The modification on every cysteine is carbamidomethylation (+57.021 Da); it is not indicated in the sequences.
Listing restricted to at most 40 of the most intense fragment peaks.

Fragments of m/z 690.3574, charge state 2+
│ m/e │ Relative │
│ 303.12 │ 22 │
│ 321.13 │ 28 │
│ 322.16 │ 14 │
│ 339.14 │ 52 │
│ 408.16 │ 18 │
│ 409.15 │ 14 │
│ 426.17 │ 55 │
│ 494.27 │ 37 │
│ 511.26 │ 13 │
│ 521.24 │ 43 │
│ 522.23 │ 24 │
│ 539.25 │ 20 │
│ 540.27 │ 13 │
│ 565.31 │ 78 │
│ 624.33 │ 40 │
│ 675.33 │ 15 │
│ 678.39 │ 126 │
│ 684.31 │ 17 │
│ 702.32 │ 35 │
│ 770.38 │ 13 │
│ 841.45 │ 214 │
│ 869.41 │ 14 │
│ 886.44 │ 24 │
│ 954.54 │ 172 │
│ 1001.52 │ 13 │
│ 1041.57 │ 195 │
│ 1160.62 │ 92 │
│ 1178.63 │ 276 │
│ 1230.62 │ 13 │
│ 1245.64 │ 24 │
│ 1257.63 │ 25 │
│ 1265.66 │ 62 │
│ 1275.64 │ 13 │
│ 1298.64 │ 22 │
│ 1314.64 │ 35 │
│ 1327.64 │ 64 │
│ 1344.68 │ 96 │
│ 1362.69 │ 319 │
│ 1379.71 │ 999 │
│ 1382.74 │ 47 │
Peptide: NSHSLYLAGVYR
Match confidence: 99%
Modifications: none | Molecular formula: C62H94N18O18 | Calculated monoisotopic mass: 1378.6993 Da | Precursor error: +0.7 ppm | Intensity explained: 78% | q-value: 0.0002 | Precursor neutral mass: 1378.700 Da | Order not fixed by the main ion series: G9-R12
Labelled peaks:
| m/z | ion |
|---|---|
| 321.13 | b3-H2O |
| 339.14 | b3 |
| 408.16 | b4-H2O |
| 409.15 | b4-NH3 |
| 426.17 | b4 |
| 494.27 | y4 |
| 511.26 | a5 |
| 521.24 | b5-H2O |
| 522.23 | b5-NH3 |
| 539.25 | b5 |
| 565.31 | y5 |
| 624.33 | y11-H2O++ |
| 678.39 | y6 |
| 684.31 | b6-H2O |
| 702.32 | b6 |
| 841.45 | y7 |
| 869.41 | b8-NH3 |
| 886.44 | b8 |
| 954.54 | y8 |
| 1041.57 | y9 |
| 1160.62 | y10-H2O |
| 1178.63 | y10 |
| 1265.66 | y11 |
| 1379.71 | parent |

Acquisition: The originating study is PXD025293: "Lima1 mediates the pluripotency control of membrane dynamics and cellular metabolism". The sample material stems from Mus musculus. Sample details: treatment: proximity-dependent biotinylation of Lima1 interactors; extract: anti-biotin antibody enrichment of biotinylated peptides. Peptides were produced with trypsin as the protease. The instrument was timsTOF Pro. These are deconvoluted peaks, so an ion of higher charge, the precursor included, can appear at its 1+ m/z.